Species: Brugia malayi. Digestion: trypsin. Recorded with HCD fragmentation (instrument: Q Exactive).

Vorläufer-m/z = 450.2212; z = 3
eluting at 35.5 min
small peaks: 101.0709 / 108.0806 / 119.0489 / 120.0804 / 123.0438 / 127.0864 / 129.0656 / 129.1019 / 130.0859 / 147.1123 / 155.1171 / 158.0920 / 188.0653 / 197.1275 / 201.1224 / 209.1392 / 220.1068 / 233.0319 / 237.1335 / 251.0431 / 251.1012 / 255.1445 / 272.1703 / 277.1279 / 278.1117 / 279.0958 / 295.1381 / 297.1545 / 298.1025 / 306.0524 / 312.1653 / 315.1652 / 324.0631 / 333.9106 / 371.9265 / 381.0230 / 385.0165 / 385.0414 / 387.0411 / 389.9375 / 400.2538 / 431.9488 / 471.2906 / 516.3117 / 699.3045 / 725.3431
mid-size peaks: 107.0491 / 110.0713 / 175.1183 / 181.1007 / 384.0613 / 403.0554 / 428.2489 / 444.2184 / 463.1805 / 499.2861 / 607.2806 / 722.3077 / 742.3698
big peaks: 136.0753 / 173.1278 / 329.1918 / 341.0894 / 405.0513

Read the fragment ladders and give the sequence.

A precursor at m/z 450.2212 with charge 3+ means a neutral mass of 1347.642 Da.

y series read C-terminus first; origin at water plus a proton (19.018):
y1 175.1183: +156.1005 = R
y2 272.1703: +97.0520 = P
y3 329.1918: +57.0215 = G
y4 444.2184: +115.0266 = D
y5 607.2806: +163.0622 = Y
y6 722.3077: +115.0271 = D
From the end of the y ladder to the whole peptide (MH+): 626.34 = a gap, left open

Start at 1.007 (a proton) and follow the b series from the N-terminus:
b 315.1652: +314.1579 = tentatively K + W, order unknown
b 428.2489: +113.0837 = L/I
b 499.2861: +71.0372 = A
b 742.3698: +243.0837 = tentatively D + Q, or E + N, or G + W, order unknown

From b 499.2861, y 722.3077 and the neutral mass: 128.06 = Q

Together the steps give [gap 314.1579]LAQDYDGPR, with each open stretch written as its mass. L stands for leucine or isoleucine, which have the same mass.

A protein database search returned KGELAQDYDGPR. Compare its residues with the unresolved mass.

314.1579 Da is KGE, whose residues add up to 314.159.
Peptide mass: 1347.642 Da (calculated).

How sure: 99%
Peaks accounted for: 136.0753 = Y immonium | 329.1918 = y3 | 444.2184 = y4 | 175.1183 = y1 | 742.3698 = b7 | 428.2489 = b4 | 499.2861 = b5 | 722.3077 = y6 | 607.2806 = y5 | 101.0709 = Q immonium | 255.1445 = y2-NH3 | 272.1703 = y2 | 315.1652 = b3 | 400.2538 = a4 | 297.1545 = b3-H2O | 312.1653 = y3-NH3 | 158.0920 = y1-NH3 | 725.3431 = b7-NH3 | 471.2906 = a5 | 295.1381 = y5-H2O++